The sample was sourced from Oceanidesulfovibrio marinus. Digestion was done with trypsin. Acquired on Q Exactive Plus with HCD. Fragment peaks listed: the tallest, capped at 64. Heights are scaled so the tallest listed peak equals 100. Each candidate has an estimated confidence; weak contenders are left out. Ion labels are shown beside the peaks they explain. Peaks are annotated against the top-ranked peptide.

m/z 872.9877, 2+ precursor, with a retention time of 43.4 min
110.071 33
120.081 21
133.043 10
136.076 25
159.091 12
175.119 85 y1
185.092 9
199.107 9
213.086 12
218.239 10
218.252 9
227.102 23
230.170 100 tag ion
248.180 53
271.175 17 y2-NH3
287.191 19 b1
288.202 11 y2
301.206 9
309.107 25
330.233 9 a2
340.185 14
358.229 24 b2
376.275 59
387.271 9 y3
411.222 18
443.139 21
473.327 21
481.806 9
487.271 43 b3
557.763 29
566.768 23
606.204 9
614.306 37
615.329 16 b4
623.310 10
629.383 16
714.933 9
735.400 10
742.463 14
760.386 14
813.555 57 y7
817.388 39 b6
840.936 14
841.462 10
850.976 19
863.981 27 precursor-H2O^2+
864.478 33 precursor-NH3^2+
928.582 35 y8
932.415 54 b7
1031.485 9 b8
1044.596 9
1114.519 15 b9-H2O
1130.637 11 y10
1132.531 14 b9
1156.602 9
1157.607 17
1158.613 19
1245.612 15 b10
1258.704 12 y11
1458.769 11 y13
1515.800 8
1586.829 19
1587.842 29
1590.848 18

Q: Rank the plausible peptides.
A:
1. [TMT6plex]-GAEQSDDVTILVLR (99%)